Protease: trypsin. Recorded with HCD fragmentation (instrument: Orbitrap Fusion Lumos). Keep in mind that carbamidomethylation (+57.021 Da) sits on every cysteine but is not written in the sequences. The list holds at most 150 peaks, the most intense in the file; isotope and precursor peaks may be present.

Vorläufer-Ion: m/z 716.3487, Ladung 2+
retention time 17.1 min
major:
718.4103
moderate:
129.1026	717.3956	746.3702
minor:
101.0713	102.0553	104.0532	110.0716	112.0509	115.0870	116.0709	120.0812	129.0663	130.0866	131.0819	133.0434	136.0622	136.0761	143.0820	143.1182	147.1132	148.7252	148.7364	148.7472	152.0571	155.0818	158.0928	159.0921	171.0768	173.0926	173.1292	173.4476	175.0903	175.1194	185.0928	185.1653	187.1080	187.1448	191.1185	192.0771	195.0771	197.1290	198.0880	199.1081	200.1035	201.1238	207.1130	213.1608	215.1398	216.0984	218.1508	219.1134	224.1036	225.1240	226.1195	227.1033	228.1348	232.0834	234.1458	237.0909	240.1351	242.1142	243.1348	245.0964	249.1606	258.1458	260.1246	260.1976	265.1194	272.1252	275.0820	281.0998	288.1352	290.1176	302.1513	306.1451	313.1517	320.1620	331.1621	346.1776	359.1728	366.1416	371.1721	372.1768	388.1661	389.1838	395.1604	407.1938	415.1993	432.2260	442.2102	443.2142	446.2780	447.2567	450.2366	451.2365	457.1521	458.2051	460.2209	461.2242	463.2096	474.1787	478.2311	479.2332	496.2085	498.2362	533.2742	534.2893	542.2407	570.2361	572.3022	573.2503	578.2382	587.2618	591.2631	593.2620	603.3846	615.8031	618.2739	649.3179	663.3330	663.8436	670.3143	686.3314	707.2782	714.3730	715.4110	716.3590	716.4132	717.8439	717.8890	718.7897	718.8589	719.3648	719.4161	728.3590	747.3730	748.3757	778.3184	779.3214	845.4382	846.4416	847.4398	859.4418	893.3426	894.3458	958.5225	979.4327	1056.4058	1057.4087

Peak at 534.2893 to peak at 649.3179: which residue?
A gap of 115.0286 fits asparagine (N) with deamidation, residue mass 115.0269.

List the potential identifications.
AGACNIVPN[+0.9840]STGAAK
Reliability: 0.99
Alternatives: n/a

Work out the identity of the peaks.
147.1132	y1 +K
218.1508	y2 +A
447.2567	y5 +TGA
534.2893	y6 +S
649.3179	y7 +N[+0.9840]
746.3702	y8 +P
845.4382	y9 +V
958.5225	y10 +I
129.0663	b2 +AG
200.1035	b3 +A
474.1787	b5 +CN
587.2618	b6 +I
686.3314	b7 +V
129.1026	y1-H2O
130.0866	y1-NH3
201.1238	y2-NH3
728.3590	y8-H2O
457.1521	b5-NH3
570.2361	b6-NH3
101.0713	a2
133.0434	imm(C(cam))
747.3730	y8 13C
748.3757	y8 13C2
846.4416	y9 13C
847.4398	y9 13C2